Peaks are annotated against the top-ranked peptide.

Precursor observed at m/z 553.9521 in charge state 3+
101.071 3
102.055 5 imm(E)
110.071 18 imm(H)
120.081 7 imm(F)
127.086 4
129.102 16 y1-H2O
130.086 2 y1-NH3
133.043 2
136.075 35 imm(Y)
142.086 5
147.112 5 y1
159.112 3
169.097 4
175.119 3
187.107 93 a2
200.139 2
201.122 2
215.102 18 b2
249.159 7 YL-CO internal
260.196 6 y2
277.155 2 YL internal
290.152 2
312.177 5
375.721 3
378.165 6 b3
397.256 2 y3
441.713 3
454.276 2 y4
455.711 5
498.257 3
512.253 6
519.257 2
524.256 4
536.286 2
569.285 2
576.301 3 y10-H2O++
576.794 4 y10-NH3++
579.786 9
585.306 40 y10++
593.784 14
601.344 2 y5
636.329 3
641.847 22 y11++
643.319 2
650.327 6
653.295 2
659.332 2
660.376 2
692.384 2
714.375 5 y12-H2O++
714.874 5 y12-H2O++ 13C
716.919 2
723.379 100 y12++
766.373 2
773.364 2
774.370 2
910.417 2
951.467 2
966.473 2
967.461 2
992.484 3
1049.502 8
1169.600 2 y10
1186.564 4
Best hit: DVYLPRDEAFGHLK - 99%
Mods: none
Chemical formula: C76H114N20O22
Calculated monoisotopic mass: 1658.8417 Da
Intensity explained: 75%
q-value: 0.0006
Neutral mass: 1658.834 Da
Order not fixed by the main ion series: D1-V2, P5-A9

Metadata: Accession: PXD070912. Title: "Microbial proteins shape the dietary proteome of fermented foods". The digestion used trypsin. The peptide ions were fragmented by HCD; the mass spectrometer was Orbitrap Exploris 480.